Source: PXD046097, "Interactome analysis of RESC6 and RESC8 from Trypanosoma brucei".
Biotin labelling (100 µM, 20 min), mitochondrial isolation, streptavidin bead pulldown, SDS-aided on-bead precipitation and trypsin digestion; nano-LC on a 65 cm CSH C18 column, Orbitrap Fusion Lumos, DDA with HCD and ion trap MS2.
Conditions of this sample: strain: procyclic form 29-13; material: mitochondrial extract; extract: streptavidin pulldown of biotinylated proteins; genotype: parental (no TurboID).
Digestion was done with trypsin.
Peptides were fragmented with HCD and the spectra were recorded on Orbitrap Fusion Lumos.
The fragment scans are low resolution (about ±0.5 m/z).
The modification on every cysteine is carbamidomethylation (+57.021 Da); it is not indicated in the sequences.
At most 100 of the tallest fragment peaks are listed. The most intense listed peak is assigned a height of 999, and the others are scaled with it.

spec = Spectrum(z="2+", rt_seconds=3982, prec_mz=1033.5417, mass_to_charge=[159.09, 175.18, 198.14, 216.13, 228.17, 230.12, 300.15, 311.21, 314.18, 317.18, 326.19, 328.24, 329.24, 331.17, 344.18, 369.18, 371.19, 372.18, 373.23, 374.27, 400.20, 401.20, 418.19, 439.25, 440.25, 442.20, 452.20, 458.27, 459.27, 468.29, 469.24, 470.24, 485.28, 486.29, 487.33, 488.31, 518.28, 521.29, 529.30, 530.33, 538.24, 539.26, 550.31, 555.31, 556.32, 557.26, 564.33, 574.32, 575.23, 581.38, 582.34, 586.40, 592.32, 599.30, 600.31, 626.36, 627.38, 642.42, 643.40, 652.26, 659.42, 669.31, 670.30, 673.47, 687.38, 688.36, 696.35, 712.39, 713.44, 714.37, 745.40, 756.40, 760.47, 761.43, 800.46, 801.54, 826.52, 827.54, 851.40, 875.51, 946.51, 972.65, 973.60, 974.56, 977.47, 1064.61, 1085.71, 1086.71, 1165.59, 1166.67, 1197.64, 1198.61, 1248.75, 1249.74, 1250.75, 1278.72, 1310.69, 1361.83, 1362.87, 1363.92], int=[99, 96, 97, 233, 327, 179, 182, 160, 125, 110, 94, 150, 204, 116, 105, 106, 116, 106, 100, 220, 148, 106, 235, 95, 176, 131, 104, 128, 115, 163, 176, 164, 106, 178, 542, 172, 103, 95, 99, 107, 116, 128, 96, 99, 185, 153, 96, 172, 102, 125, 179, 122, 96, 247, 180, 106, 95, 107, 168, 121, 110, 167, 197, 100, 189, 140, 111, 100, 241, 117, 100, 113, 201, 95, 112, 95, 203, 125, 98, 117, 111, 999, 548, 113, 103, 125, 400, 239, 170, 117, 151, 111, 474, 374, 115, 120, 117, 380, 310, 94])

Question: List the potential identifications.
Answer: SDNTSSIIYLPDSSVLNIK, probability 99%

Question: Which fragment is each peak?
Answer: 374.27 = y3 | 487.33 = y4 | 586.40 = y5 | 673.47 = y6 | 760.47 = y7 | 875.51 = y8 | 972.65 = y9 | 1085.71 = y10 | 1248.75 = y11 | 1361.83 = y12 | 317.18 = b3 | 418.19 = b4 | 592.32 = b6 | 300.15 = b3-NH3 | 400.20 = b4-H2O | 574.32 = b6-H2O | 687.38 = b7-H2O | 800.46 = b8-H2O | 175.18 = a2 | 564.33 = a6 | 488.31 = y4 isotope | 761.43 = y7 isotope | 973.60 = y9 isotope | 1086.71 = y10 isotope | 1249.74 = y11 isotope | 1362.87 = y12 isotope

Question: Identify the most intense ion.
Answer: Identity of m/z 972.65: y9 - the last 9 residues (PDSSVLNIK), charge 1+.

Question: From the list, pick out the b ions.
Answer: b3, b4 and b6.